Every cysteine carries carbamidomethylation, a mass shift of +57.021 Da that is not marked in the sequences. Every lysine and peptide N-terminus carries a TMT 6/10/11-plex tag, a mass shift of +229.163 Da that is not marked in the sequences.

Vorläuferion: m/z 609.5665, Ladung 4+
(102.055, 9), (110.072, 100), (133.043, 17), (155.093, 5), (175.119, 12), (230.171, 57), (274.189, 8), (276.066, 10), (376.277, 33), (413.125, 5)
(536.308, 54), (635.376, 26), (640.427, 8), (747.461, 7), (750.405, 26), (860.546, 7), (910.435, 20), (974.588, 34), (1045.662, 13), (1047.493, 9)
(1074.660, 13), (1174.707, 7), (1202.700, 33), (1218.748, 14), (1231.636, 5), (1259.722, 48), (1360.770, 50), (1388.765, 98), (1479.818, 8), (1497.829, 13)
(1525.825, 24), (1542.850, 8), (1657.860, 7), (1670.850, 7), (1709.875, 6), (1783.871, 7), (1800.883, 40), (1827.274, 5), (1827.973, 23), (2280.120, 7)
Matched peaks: [(102.055, "Imm-E"), (110.072, "Imm-H"), (133.043, "Imm-C(cam)"), (230.171, "intact tag"), (276.066, "int CD"), (376.277, "y1"), (413.125, "int HCD"), (536.308, "y2"), (635.376, "y3"), (747.461, "b2"), (750.405, "y4"), (860.546, "b3"), (910.435, "y5"), (974.588, "b4"), (1047.493, "y6"), (1174.707, "a6"), (1202.700, "b6"), (1259.722, "b7"), (1360.770, "a8"), (1388.765, "b8"), (1497.829, "a9"), (1525.825, "b9"), (1783.871, "b11-NH3"), (1800.883, "b11")]
Putative IDs: {"CKLNVEGEHCDVCK": "99%"}
Modifications: only the fixed ones | Monoisotopic mass: 2434.2376 Da | Backbone bonds with an ion: 11 of 13 | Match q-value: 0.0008 | Protein match: Laminin subunit beta-1 (LAMB1, P07942) | Location: 428-441

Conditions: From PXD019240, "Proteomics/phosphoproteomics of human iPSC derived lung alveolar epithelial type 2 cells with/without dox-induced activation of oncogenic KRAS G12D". The sample was taken from Homo sapiens. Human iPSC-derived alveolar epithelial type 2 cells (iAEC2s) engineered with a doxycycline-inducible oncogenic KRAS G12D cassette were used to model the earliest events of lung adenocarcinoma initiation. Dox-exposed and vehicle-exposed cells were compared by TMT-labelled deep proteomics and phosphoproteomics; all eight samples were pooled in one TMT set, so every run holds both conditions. Sample conditions: strain: iPSC line with NKX2-1 GFP and SFTPC tdTomato reporters; material: iPSC-derived alveolar epithelial type 2 cells; genotype: doxycycline-inducible KRAS G12D in AAVS1; extract: whole proteome; tmt mix: doxycycline vs vehicle. Proteins were digested with trypsin. Instrument of acquisition: Q Exactive HF-X. These are deconvoluted peaks, so an ion of higher charge, the precursor included, can appear at its 1+ m/z.